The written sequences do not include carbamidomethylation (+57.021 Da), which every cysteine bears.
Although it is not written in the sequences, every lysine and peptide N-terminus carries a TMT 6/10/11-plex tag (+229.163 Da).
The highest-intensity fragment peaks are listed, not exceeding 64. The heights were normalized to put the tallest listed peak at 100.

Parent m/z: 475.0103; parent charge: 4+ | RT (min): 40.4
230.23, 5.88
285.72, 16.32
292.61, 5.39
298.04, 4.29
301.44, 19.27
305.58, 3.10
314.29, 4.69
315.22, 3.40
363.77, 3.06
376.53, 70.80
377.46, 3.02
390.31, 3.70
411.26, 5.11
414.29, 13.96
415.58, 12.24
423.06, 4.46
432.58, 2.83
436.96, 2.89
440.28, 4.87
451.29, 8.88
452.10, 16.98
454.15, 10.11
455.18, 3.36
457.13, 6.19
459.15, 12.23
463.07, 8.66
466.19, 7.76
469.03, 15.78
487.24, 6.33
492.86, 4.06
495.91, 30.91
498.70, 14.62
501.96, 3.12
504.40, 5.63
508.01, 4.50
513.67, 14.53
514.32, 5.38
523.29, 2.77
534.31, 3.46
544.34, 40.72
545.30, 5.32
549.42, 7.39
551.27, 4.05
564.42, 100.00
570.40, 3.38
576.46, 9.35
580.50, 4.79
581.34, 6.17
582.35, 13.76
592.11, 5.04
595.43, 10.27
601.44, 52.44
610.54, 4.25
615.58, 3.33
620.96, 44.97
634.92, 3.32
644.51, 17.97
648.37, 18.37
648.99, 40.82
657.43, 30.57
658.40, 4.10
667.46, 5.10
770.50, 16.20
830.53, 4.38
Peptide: GQEILHCYGPHK
Assignment confidence: 0.99
Close rivals: none in contention
Modified residues: only the fixed ones; Elemental formula: C79[13C]8H135N21[15N]2O22S; Calculated mass: 1896.0082 Da; Protein: Protein-lysine N-methyltransferase SMYD4 (SMYD4, Q8IYR2); Protein positions: 566-577; Neutral mass: 1896.012 Da
Annotated peaks:
y7++ 564.42
y1 376.53
y8++ 620.96
b3 544.34
y6++ 495.91
b4 657.43
b9++ 644.51
y9+++ 452.10
b5 770.50
y2 513.67
b3 M+1 545.30
y4 667.46
y5 830.53
y3 610.54
b4 M+1 658.40
y1 M+1 377.46

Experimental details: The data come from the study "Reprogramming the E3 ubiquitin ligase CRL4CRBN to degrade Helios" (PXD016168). Taxonomy: Homo sapiens. Sample conditions: run type: fraction series; strain: Jurkat; material: cells; health: T-cell acute lymphoblastic leukemia cell line; time: 4 hours; tmt channels: vehicle (DMSO) x3, ALV1 1 µM, ALV2 1 µM; fraction: 17. Cleaved with trypsin. These are CID spectra acquired on Orbitrap Fusion Lumos. Fragment m/z values are accurate only to about 0.5.